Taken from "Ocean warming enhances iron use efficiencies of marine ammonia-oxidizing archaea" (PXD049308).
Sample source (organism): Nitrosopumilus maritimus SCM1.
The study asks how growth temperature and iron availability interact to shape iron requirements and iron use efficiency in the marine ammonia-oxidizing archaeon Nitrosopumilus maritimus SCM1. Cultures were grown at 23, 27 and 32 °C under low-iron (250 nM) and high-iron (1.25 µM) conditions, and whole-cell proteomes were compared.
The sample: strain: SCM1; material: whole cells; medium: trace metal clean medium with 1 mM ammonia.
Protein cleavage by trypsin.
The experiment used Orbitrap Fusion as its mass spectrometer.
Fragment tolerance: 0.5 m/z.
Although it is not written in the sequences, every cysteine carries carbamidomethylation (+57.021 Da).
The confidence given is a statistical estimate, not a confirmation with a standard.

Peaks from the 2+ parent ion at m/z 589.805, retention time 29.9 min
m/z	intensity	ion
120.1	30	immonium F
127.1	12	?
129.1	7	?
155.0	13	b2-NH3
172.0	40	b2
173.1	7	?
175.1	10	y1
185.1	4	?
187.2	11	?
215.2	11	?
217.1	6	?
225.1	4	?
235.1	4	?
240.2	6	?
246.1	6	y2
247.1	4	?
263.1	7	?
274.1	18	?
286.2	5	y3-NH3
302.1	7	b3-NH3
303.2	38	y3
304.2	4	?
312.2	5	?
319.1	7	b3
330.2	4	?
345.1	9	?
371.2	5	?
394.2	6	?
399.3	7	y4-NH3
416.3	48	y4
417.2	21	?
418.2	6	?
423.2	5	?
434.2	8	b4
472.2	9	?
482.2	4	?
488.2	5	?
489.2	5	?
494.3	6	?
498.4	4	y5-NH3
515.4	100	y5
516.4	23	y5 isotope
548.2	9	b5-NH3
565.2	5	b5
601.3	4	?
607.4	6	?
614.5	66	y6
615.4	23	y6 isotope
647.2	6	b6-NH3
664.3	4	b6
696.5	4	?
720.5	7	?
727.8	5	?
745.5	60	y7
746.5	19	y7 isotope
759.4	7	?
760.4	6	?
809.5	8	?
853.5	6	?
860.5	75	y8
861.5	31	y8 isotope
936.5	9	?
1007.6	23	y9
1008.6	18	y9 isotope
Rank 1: GNFDMVVIGAR
Certainty: almost certain
PTMs: none; Matched intensity: 73%; Source protein: UspA domain protein (Nmar_1659, A9A1P0); Position in protein: 101-111; Species: Nitrosopumilus maritimus